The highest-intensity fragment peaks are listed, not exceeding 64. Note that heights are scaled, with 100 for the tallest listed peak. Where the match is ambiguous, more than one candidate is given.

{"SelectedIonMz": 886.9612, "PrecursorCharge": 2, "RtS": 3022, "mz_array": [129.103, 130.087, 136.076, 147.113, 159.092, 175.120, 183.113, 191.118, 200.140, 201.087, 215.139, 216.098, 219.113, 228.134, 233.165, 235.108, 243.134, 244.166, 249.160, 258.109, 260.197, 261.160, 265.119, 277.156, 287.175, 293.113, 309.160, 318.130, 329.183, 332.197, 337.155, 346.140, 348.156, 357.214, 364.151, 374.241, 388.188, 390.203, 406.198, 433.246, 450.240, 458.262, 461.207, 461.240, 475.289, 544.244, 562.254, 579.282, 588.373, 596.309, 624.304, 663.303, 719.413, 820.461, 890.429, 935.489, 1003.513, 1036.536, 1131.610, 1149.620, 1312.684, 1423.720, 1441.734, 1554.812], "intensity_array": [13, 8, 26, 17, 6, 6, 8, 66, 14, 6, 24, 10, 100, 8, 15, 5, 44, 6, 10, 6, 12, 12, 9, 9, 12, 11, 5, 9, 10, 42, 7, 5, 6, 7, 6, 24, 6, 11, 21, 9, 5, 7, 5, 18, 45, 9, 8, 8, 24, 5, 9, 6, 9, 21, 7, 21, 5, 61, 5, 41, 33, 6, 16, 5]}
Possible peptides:
#1 AFLEYLTDTMLTNLK [confident]
Modified residues: none
Molecular formula: C81H129N17O25S
Precursor error: +0.7 ppm
Intensity explained: 87%
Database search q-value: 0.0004
Protein's organism: Plasmodium falciparum
Identified fragments: 147.113 = y1, 260.197 = y2, 374.241 = y3, 475.289 = y4, 588.373 = y5, 719.413 = y6, 820.461 = y7, 935.489 = y8, 1036.536 = y9, 1149.620 = y10, 1312.684 = y11, 1441.734 = y12, 1554.812 = y13, 219.113 = b2, 332.197 = b3, 461.240 = b4, 624.304 = b5, 129.103 = y1-H2O, 130.087 = y1-NH3, 357.214 = y3-NH3, 458.262 = y4-NH3, 1131.610 = y10-H2O, 1423.720 = y12-H2O, 191.118 = a2, 433.246 = a4, 596.309 = a5, 200.140 = internal NL-CO, 215.139 = internal LT, 216.098 = internal TN, 228.134 = internal NL, 233.165 = internal FL-CO, 243.134 = internal LE, 249.160 = internal YL-CO, 261.160 = internal FL, 265.119 = internal EY-CO, 277.156 = internal YL, 293.113 = internal EY, 318.130 = internal TDT, 329.183 = internal LTN, 388.188 = internal LEY-H2O, 390.203 = internal FLE, 406.198 = internal LEY, 461.207 = internal DTML, 136.076 = immonium Y

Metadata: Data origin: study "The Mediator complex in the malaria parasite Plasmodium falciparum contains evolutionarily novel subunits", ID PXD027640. Species of origin: Plasmodium falciparum 3D7. Conditions of this sample: strain: 3D7; genotype: PfMed31 HA-tagged; treatment: bait: PfMed31-HA. Digestion was done with trypsin. What were the spectra measured on? Q Exactive.